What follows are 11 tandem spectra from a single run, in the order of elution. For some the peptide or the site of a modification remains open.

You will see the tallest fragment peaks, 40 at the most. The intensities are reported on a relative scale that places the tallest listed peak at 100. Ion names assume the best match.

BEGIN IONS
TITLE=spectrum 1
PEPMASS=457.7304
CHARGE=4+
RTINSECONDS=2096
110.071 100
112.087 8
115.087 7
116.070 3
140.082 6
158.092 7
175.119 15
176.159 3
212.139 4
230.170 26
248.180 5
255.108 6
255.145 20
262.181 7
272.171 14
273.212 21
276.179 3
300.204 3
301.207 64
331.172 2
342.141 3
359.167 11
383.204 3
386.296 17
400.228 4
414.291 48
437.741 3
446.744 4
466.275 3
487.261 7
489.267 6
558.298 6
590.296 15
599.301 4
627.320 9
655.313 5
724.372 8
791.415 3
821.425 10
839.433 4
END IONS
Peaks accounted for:
110.07 imm. H
112.09 imm. R-NH3
158.09 y1-NH3
175.12 y1
230.17 cleaved tag
255.15 y2-NH3
272.17 y2
273.21 a1
276.18 b3^2
301.21 b1
359.17 int SDR
383.20 y3-NH3
386.30 a2
400.23 y3
414.29 b2
446.74 b6-NH3^2
487.26 y4
489.27 y9-H3PO4^2
558.30 y5
590.30 y11-H3PO4^2
627.32 y6-H3PO4
724.37 y7-H3PO4
821.43 y8-H3PO4
First choice: (+229.16)-ALHSDRPPS(+79.97)ASQPR
How sure: strong, 95%
Next best: none found

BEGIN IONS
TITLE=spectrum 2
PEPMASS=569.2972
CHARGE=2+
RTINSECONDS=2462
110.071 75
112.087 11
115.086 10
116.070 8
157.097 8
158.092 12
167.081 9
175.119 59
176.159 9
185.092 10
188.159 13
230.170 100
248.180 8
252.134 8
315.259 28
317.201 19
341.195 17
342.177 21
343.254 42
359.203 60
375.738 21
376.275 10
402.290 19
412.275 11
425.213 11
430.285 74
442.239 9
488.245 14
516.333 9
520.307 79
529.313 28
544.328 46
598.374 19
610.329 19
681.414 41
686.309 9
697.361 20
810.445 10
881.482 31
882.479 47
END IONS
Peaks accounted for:
112.09 imm. R-NH3
157.10 int SP-CO
158.09 y1-NH3
167.08 int SP-H2O
175.12 y1
185.09 int SP
230.17 cleaved tag
315.26 a1
341.20 y3-H2O
342.18 y3-NH3
343.25 b1
359.20 y3
402.29 a2
412.28 b2-H2O
430.29 b2
442.24 y4-H3PO4
520.31 p-H3PO4^2
598.37 b4
610.33 y6-H3PO4
681.41 b5-H3PO4
697.36 y7-H3PO4
First choice: (+229.16)-LSPAT(+79.97)PSR
How sure: very strong, 99%
Next best: none found

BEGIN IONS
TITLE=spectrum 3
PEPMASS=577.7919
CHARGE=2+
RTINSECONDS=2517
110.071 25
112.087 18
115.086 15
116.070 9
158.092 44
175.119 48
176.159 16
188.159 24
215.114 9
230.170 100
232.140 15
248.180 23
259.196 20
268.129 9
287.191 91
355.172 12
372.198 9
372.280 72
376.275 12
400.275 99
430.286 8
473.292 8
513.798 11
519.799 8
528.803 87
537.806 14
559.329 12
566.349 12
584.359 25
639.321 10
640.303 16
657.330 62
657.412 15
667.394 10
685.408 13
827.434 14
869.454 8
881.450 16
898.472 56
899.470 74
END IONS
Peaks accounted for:
112.09 imm. R-NH3
158.09 y1-NH3
175.12 y1
215.11 y2-NH3
230.17 cleaved tag
232.14 y2
259.20 a1
287.19 b1
372.20 y4-H3PO4
372.28 a2
400.28 b2
528.80 p-H3PO4^2
566.35 b4-H2O
584.36 b4
657.33 y7-H3PO4
657.41 a5
667.39 b5-H2O
685.41 b5
First choice: (+229.16)-GLPSTAS(+79.97)GR
How sure: very strong, 98%
Next best: none found

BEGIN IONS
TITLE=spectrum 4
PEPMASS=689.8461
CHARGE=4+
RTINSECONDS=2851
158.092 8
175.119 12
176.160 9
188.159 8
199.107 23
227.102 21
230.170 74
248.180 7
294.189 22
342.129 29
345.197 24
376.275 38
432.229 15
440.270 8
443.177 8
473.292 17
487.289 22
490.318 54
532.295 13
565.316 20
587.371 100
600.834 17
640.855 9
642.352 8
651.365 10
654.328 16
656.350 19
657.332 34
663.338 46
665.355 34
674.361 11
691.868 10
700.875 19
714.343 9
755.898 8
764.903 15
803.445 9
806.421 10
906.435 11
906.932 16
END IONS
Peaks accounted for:
199.11 int TP
227.10 int PE
230.17 cleaved tag
294.19 y3^2
342.13 int PED
345.20 b1
376.28 y1
432.23 b2
443.18 int TPED
473.29 y2-NH3
487.29 b5^2
490.32 y2
565.32 b7-H3PO4^2
587.37 y3
600.83 b8-H3PO4^2
700.88 b10-H3PO4^2
714.34 b9^2
764.90 b11-H3PO4^2
803.45 y5
First choice: (+229.16)-DSPSK(+229.16)SS(+79.97)AEAQTPEDTPNK(+229.16)
How sure: weak, 55%
Next best: (+229.16)-DSPSK(+229.16)S(+79.97)SAEAQTPEDTPNK(+229.16) (very weak, 35%)
Localization is not certain.

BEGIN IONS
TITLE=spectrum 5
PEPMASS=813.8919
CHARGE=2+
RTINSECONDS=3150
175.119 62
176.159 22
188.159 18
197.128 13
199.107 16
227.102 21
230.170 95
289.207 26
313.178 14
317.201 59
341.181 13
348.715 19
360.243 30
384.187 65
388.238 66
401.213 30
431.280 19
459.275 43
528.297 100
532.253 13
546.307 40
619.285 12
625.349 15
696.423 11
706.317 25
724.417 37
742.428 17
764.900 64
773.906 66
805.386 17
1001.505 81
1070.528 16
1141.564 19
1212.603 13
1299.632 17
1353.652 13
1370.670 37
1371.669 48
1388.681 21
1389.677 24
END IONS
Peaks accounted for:
175.12 y1
197.13 int PV
199.11 int PE-CO
227.10 int PE
230.17 cleaved tag
289.21 a1
317.20 b1
360.24 a2
384.19 y3-NH3
388.24 b2
401.21 y3
431.28 a3
459.28 b3
528.30 b4-H3PO4
532.25 y4
619.29 y5
625.35 b5-H3PO4
706.32 y6
724.42 b6-H3PO4
764.90 p-H3PO4^2
805.39 y7
1001.51 y9
1070.53 y10-H3PO4
1141.56 y11-H3PO4
1212.60 y12-H3PO4
First choice: (+229.16)-SAAS(+79.97)PVVSSMPER
How sure: very strong, 99%
Next best: none found

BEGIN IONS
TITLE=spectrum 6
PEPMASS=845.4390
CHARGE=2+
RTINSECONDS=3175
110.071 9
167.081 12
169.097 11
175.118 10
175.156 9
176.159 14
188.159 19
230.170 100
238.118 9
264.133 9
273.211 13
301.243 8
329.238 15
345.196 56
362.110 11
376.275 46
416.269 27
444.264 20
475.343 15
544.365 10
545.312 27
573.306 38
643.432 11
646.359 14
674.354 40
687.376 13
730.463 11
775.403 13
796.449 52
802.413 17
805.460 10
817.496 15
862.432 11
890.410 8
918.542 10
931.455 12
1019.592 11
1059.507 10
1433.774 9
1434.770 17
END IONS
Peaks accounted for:
230.17 cleaved tag
345.20 b1
376.28 y1
416.27 a2
444.26 b2
475.34 y2
544.37 y3-H3PO4
545.31 a3
573.31 b3
643.43 y4-H3PO4
646.36 a4
674.35 b4
730.46 y5-H3PO4
775.40 b5
796.45 p-H3PO4^2
817.50 y6-H3PO4
862.43 b6
918.54 y7-H3PO4
931.46 b7-H2O
1019.59 y8-H3PO4
First choice: (+229.16)-DVETTSSVS(+79.97)VK(+229.16)
How sure: strong, 95%
Next best: none found

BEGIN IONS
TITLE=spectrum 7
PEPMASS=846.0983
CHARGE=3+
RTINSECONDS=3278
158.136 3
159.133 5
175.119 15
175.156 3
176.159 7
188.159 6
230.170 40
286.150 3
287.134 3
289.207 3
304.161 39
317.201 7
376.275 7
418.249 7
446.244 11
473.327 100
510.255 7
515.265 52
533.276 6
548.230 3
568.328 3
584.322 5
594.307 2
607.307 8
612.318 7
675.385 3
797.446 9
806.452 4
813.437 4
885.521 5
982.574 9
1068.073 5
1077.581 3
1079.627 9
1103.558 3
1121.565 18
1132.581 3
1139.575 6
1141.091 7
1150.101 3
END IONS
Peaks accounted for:
175.12 y1
230.17 cleaved tag
286.15 y2-H2O
287.13 y2-NH3
304.16 y2
548.23 y4
813.44 p-H3PO4^3
1068.07 b12-H3PO4^2
1132.58 b13-H3PO4^2
First choice: (+229.16)-EK(+229.16)TES(+79.97)ELK(+229.16)FEEDER
How sure: very weak, 35%
Next best: (+229.16)-EK(+229.16)T(+79.97)ESELK(+229.16)FEEDER (very weak, 20%); anything else (weak, 45%)
Localization is not certain.

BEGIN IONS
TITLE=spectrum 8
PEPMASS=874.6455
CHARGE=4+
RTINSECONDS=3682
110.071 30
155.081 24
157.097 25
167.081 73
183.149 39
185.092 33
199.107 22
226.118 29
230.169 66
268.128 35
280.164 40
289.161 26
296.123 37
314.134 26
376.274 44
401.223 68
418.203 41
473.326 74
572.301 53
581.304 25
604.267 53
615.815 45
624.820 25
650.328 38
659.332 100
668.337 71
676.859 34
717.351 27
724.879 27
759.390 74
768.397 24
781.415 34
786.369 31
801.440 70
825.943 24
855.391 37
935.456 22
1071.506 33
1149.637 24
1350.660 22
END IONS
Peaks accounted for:
157.10 int PS-CO
167.08 int PS-H2O
185.09 int PS
199.11 int TP
230.17 cleaved tag
289.16 y2
296.12 int PSE-H2O
314.13 int PSE
401.22 b5^2
418.20 y3
572.30 b9-H2O^2
581.30 b9^2
604.27 y5
615.82 b10-H2O^2
624.82 b10^2
659.33 b11-H2O^2
668.34 b11^2
717.35 y6
724.88 b12^2
759.39 b13-H2O^2
768.40 b13^2
786.37 y7-H3PO4
801.44 b5
1071.51 y10-H3PO4
First choice: (+229.16)-RNSVDTATSSSLSTPSEPLS(+79.97)PTSS(+79.97)LGEERN
How sure: weak, 40%
Next best: (+229.16)-RNSVDTATSSSLST(+79.97)PSEPLSPTSS(+79.97)LGEERN (very weak, 15%); (+229.16)-RNSVDTATSSSLSTPS(+79.97)EPLSPTSS(+79.97)LGEERN (very weak, 10%); (+229.16)-RNSVDTATSSSLS(+79.97)TPSEPLSPTSS(+79.97)LGEERN (very weak, 5%); anything else (very weak, 30%)
Localization is not certain.

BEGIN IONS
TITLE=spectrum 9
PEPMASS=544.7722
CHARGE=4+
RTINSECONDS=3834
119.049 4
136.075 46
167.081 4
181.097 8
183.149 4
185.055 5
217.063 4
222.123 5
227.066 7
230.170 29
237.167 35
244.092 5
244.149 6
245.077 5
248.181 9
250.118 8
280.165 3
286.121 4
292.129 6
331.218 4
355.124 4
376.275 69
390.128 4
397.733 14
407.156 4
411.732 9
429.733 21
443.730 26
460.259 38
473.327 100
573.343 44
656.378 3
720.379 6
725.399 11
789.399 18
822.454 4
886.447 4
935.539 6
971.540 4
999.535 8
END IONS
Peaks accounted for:
136.08 imm. Y
227.07 int DE-H2O
230.17 cleaved tag
237.17 y2^2
244.09 int QD
245.08 int DE
292.13 int YQ
331.22 b1
376.28 y1
407.16 int YQD
460.26 b2
473.33 y2
573.34 b3
656.38 y4-NH3
720.38 b4
789.40 b5-H3PO4
886.45 b6-H3PO4
999.54 b7-H3PO4
First choice: (+229.16)-TEIM(+15.99)S(+79.97)PLYQDEAPK(+229.16)
How sure: very strong, 99%
Next best: none found

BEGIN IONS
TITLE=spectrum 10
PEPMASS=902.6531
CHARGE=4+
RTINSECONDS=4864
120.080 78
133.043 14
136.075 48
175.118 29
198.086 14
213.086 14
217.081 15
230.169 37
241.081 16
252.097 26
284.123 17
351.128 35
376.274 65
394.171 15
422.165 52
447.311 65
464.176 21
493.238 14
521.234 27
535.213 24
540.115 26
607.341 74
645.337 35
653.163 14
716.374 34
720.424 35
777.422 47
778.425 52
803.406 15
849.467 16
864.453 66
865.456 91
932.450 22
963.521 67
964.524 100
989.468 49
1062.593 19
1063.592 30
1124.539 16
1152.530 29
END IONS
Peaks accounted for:
120.08 imm. F
133.04 imm. C(cam)
136.08 imm. Y
230.17 cleaved tag
376.27 y1
447.31 y2
607.34 y3
645.34 b4
716.37 b5
720.42 y4
803.41 b6
849.47 y5
932.45 b7
989.47 b8
1124.54 a9
1152.53 b9
First choice: (+229.16)-EGTQASEGYFSQSQEEEFAQS(+79.97)EELC(+57.02)AK(+229.16)
How sure: weak, 40%
Next best: (+229.16)-EGTQASEGYFS(+79.97)QSQEEEFAQSEELC(+57.02)AK(+229.16) (very weak, 25%); (+229.16)-EGTQASEGYFSQS(+79.97)QEEEFAQSEELC(+57.02)AK(+229.16) (very weak, 20%); anything else (very weak, 15%)
Localization is not certain.

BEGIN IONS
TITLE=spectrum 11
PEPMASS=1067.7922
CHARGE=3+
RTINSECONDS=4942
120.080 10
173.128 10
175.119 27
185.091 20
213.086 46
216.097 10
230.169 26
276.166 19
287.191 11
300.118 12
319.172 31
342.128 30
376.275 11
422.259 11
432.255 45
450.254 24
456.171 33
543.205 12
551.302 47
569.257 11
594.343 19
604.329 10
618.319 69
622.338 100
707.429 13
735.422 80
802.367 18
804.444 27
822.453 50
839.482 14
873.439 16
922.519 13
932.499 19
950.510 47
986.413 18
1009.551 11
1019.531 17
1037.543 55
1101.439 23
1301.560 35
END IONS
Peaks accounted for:
175.12 y1
185.09 int SP
213.09 int PD
216.10 int SQ
230.17 cleaved tag
287.19 b1
300.12 int SPD
319.17 y3
342.13 int PDE
422.26 a2
432.26 y4
450.25 b2
456.17 int PDEN
551.30 b3
569.26 int PDENL
594.34 a4
604.33 b4-H2O
618.32 y6
622.34 b4
707.43 a5
735.42 b5
802.37 y8-H3PO4
804.44 b6-H2O
822.45 b6
922.52 a7
932.50 b7-H2O
950.51 b7
1009.55 a8
1019.53 b8-H2O
1037.54 b8
First choice: (+229.16)-GYTALSQSPDENLVSLDS(+79.97)DS(+79.97)DGELGSR
How sure: moderate, 65%
Next best: (+229.16)-GYTALSQSPDENLVS(+79.97)LDSDS(+79.97)DGELGSR (very weak, 30%)
Localization is not certain.

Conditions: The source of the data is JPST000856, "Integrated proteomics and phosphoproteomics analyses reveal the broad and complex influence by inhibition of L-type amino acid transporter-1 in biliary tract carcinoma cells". Sampled organism(s): Homo sapiens. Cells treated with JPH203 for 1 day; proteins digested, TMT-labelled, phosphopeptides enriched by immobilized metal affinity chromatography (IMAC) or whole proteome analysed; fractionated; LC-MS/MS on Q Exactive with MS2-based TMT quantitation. The sample: strain: KKU-100; material: biliary tract cancer cells; extract: IMAC phosphopeptide enrichment. Enzymatic digestion was performed using trypsin. Instrument = Q Exactive.